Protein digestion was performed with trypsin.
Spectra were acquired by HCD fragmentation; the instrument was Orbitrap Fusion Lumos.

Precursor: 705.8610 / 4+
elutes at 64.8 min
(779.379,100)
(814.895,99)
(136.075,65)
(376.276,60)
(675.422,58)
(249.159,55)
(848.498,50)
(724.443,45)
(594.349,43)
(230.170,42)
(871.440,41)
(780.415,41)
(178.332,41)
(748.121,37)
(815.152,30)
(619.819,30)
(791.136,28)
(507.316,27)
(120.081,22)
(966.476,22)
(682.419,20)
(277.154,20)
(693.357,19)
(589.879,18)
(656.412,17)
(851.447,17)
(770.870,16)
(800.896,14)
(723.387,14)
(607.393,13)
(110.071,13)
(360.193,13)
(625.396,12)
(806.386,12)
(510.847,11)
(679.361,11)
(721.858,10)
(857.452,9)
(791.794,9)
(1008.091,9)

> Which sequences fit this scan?
* HGK(+229.16)ELGGESNFGDALLDAGESMK(+229.16): 99%

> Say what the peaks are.
  110.07 imm H
  120.08 imm F
  230.17 tag ion
  376.28 y1
  507.32 y2
  594.35 y3
  619.82 b10^2
  693.36 b11^2
  721.86 b12^2
  723.39 y4
  770.87 b13-17^2
  779.38 b13^2
  780.42 y5
  806.39 b14-17^2
  814.90 b14^2
  851.45 y6
  871.44 b15^2
  966.48 y7

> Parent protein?
Endophilin-A2 (SH3GL1, Q99961), residues 100 to 122.

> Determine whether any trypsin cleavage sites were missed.
The sequence shows 1: after K3.

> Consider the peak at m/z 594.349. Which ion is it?
That's y3 at m/z 594.349, in other words the last 3 residues (SMK), charge 1+.

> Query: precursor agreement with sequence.
The expected m/z is 705.8614, making the error -0.6 ppm.